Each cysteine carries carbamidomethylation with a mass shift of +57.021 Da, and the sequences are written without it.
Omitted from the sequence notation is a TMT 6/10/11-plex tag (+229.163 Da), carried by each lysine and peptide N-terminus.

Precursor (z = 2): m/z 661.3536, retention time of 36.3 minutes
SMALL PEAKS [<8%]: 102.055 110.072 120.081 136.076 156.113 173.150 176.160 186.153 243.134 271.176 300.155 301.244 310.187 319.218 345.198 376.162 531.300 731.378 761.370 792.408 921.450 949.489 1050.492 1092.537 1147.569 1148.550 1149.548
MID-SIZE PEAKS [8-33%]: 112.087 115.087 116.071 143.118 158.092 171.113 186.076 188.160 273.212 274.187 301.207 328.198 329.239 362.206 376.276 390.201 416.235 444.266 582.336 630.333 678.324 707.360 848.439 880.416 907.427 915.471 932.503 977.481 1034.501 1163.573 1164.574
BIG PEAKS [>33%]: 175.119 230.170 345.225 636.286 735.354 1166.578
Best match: M[+31.9898]AEAALEAVR (85%)
Molecular formula: C52[13C]4H97N14[15N]O19S
Calculated monoisotopic mass: 1320.6910 Da
Precursor error: +1.2 ppm
Intensity explained: 44%
Bond coverage: 5 of 9
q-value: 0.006
Neutral mass: 1320.693 Da
Assigned peaks: y1 175.119; intact tag 230.170; y3 345.225; b5 735.354; y1-NH3 158.092; b6 848.439; a5 707.360; y2 274.187; b7 977.481; imm(R-NH3) 112.087; y3-NH3 328.198; a7 949.489; imm(E) 102.055; int. EAV 300.155

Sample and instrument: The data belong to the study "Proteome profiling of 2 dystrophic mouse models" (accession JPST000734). The analysed material came from Mus musculus. Sample conditions: strain: C57BL/6 background; material: tibialis anterior muscle; health: mixed: healthy and Duchenne muscular dystrophy models; time: 16 weeks of age; multiplexed genotypes: wild type, mdx, mdx52 (3 mice each); fraction: IEF fraction 21. Digested with trypsin. The measurements used Q Exactive as the mass spectrometer and HCD for fragmentation.